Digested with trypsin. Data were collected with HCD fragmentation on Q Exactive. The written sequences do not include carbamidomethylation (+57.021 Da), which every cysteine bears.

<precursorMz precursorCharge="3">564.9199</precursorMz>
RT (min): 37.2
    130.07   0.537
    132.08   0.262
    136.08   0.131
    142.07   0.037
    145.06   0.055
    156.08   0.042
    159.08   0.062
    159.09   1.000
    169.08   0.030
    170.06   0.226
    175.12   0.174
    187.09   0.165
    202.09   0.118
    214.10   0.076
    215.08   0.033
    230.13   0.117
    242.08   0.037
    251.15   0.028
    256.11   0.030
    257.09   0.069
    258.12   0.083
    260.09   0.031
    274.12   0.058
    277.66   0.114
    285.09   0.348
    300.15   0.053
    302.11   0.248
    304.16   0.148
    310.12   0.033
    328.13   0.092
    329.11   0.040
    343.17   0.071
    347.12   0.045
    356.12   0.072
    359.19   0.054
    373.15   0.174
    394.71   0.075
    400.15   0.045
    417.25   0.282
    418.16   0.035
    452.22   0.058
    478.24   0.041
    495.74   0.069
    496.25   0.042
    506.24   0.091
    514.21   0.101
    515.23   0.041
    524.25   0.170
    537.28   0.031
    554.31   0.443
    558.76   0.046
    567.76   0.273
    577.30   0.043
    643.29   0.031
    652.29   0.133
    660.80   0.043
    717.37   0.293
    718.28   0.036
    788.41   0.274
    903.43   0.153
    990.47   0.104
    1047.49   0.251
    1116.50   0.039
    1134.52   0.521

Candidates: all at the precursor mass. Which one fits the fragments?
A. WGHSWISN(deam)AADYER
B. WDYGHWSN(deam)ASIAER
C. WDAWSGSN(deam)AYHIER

Option: C; peptide: WDAWSGSN(deam)AYHIER. Counting the matched b and y ions gives 2 for A, 3 for B and 20 for C.

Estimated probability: 0.99
Peak assignments:
  136.08 imm(Y)
  145.06 internal SG
  159.09 imm(W)
  175.12 y(1)+
  230.13 internal AW-CO
  242.08 internal GSN(deam)-H2O
  251.15 internal HI
  258.12 internal AW
  260.09 internal GSN(deam)
  274.12 a(2)+
  277.66 y(4)++
  302.11 b(2)+
  304.16 y(2)+
  347.12 internal SGSN(deam)
  359.19 y(5)++
  373.15 b(3)+
  394.71 y(6)++
  417.25 y(3)+
  452.22 y(7)++
  495.74 y(8)++
  524.25 y(9)++
  537.28 y(4)-NH3+
  554.31 y(4)+
  558.76 y(10)-H2O++
  567.76 y(10)++
  652.29 y(11)-NH3++
  660.80 y(11)++
  717.37 y(5)+
  788.41 y(6)+
  903.43 y(7)+
  990.47 y(8)+
  1047.49 y(9)+
  1116.50 y(10)-H2O+
  1134.52 y(10)+